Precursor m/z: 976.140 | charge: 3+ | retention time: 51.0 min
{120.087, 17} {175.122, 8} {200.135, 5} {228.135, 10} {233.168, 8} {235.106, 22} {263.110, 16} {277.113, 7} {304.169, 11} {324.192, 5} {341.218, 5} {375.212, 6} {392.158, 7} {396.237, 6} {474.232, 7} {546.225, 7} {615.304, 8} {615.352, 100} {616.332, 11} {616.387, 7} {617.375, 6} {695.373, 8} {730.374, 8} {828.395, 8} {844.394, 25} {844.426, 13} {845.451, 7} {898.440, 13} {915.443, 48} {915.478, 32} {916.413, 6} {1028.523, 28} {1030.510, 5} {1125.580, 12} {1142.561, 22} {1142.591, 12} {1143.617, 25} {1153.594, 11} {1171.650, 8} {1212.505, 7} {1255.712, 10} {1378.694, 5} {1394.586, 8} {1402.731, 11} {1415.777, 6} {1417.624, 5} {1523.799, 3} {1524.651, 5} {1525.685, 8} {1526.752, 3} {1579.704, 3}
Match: DFEENGSM(+15.99)ERVTLFLNLANDPTIER
Conf.: 0.99
Also possible: none found
Molecular formula: C125H196N34O45S; Explained intensity: 55%; Bonds covered: 12 of 24; Neutral mass: 2925.398 Da
Labelled peaks:
{120.087, 17}[n/a] {175.122, 8}[y1] {200.135, 5}[n/a] {228.135, 10}[internal LN] {233.168, 8}[n/a] {235.106, 22}[a2] {263.110, 16}[b2] {277.113, 7}[n/a] {304.169, 11}[y2] {324.192, 5}[n/a] {341.218, 5}[internal LNL] {375.212, 6}[internal FLN] {392.158, 7}[b3] {396.237, 6}[n/a] {474.232, 7}[n/a] {546.225, 7}[n/a] {615.304, 8}[n/a] {615.352, 100}[y5] {616.332, 11}[n/a] {616.387, 7}[n/a] {617.375, 6}[n/a] {695.373, 8}[n/a] {730.374, 8}[y6] {828.395, 8}[n/a] {844.394, 25}[n/a] {844.426, 13}[y7] {845.451, 7}[n/a] {898.440, 13}[y8-NH3] {915.443, 48}[y8] {915.478, 32}[n/a] {916.413, 6}[n/a] {1028.523, 28}[y9] {1030.510, 5}[n/a] {1125.580, 12}[y10-NH3] {1142.561, 22}[n/a] {1142.591, 12}[y10] {1143.617, 25}[n/a] {1153.594, 11}[n/a] {1171.650, 8}[n/a] {1212.505, 7}[n/a] {1255.712, 10}[y11] {1378.694, 5}[n/a] {1394.586, 8}[b12-NH3] {1402.731, 11}[y12] {1415.777, 6}[n/a] {1417.624, 5}[n/a] {1523.799, 3}[n/a] {1524.651, 5}[b13] {1525.685, 8}[n/a] {1526.752, 3}[n/a] {1579.704, 3}[n/a]

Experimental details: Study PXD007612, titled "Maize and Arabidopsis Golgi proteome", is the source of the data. The study covers Arabidopsis thaliana and Zea mays. The proteins had been digested by trypsin. The mass spectrometer used for acquisition was TripleTOF 5600.